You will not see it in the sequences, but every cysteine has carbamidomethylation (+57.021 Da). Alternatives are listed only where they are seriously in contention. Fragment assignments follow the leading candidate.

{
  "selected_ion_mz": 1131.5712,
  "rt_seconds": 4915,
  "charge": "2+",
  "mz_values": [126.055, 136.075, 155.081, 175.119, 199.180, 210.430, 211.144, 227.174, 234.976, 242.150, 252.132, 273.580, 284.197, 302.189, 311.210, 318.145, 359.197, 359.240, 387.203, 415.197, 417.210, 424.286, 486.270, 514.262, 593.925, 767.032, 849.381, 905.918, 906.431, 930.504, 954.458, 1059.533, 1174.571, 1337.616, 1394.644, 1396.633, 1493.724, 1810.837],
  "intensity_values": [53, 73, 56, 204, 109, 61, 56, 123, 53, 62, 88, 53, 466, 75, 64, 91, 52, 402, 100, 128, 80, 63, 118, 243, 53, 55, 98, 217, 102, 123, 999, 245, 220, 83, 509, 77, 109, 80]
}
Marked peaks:
y18(2+) 954.458
y13 1394.644
b3 284.197
y3 359.240
y10 1059.533
internal PPGYV 514.262
y11 1174.571
y17(2+) 905.918
y1 175.119
internal PPGY 415.197
y9 930.504
b2 227.174
a2 199.180
y14 1493.724
internal PGY 318.145
internal PPG 252.132
y12 1337.616
y17 1810.837
internal PGYV 417.210
imm(Y) 136.075
internal QL 242.150
internal PG 155.081
ID: LLGAPPGYVGYDEGGQLTDAIR 99%
Chemical formula: C101H156N26O33
Bond coverage: 12 of 21
Species: Phaeodactylum tricornutum
Measured neutral mass: 2261.128 Da

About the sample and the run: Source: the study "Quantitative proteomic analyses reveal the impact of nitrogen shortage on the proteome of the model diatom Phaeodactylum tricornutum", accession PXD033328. organism=Phaeodactylum tricornutum. The sample: strain: Pt1 CCMP2561; material: cells; time: 7 days. Peptides were generated by digestion with trypsin. Precursors were fragmented using HCD; instrument: Q Exactive HF.